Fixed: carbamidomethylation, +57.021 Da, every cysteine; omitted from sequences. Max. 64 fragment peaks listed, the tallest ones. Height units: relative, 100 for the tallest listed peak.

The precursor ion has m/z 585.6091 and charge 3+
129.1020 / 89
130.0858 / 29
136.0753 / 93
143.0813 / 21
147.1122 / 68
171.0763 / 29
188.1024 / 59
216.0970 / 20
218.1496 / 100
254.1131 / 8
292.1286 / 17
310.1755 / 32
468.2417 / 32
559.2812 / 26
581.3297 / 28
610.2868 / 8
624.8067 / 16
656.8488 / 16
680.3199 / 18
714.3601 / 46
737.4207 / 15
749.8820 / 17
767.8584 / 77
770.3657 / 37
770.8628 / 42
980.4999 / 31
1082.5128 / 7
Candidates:
  NTYQMHNEGVLSAYK - 0.99
Molecular formula: C76H115N21O25S
Calculated mass: 1753.8094 Da
Error: -2.2 ppm
Explained intensity: 66%
Bond coverage: 9 of 14
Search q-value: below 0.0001
Protein match: Phosphoribosylformylglycinamidine synthase (purL, Q88P16)
Residues: 241-255
Measured neutral mass: 1753.805 Da
Order taken from the database: N1-T2, Y3-Q4, N7-E8, G9-V10, S12-A13
Peak annotations: 147.1122 -> y_1, 310.1755 -> y_2, 468.2417 -> y_4, 581.3297 -> y_5, 737.4207 -> y_7, 980.4999 -> y_9, 559.2812 -> y_10(2+), 624.8067 -> y_11(2+), 770.3657 -> y_13(2+), 216.0970 -> b_2, 129.1020 -> y_1-H2O, 130.0858 -> y_1-NH3, 680.3199 -> y_12-NH3(2+), 188.1024 -> a_2, 292.1286 -> int YQ, 136.0753 -> Imm-Y, 770.8628 -> y_13(2+) isotope

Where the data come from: The sample material stems from Pseudomonas putida KT2440. The study asks how loss of the tRNA pseudouridine synthases TruA or RluA changes the proteome of Pseudomonas putida, in relation to an elevated mutation frequency. Wild-type, truA deletion and rluA deletion strains were grown in three independent cultures each to mid-log phase and compared by label-free whole-cell proteomics. The sample was digested using trypsin. Recorded on LTQ Orbitrap XL.